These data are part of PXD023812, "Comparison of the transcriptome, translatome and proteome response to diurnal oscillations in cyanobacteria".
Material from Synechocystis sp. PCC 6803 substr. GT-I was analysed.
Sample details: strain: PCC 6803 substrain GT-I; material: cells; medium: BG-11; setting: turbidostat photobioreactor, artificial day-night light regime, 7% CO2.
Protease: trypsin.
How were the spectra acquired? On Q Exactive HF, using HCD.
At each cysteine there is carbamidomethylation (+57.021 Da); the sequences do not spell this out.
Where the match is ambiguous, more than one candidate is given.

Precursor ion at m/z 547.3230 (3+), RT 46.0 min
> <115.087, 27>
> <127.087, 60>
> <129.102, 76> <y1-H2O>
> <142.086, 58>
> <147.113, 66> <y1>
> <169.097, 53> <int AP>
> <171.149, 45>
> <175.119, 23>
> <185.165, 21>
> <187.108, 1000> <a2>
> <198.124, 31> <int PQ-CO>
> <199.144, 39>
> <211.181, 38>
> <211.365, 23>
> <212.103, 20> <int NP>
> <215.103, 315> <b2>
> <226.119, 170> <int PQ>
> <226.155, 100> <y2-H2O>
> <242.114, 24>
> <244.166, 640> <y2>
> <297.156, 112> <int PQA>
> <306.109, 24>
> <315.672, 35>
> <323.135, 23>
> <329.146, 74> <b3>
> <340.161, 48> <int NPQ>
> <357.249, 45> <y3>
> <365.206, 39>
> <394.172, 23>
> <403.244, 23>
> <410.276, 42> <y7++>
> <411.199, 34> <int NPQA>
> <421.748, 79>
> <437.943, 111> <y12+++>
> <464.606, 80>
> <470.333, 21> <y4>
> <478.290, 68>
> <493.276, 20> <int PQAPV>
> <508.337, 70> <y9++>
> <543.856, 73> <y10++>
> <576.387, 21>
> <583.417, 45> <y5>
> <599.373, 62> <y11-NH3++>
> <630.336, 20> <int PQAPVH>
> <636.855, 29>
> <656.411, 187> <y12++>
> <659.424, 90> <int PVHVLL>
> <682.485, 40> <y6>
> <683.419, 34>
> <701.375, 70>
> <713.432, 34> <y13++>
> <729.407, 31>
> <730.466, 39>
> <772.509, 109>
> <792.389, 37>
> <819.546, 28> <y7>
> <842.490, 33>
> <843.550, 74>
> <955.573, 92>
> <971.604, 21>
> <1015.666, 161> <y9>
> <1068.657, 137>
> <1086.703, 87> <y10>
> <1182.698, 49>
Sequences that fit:
  DVNPQAPVHVLLIPK | very strong
Theoretical neutral mass: 1638.9457 Da
Cleavages seen: 11 of 14
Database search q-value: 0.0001
Source protein: Uncharacterized HIT-like protein slr1234 (slr1234, P73481)
Position in protein: 31-45
Protein's organism: Synechocystis sp.
Order not shown by the fragments: D1-V2, P4-Q5, P7-V8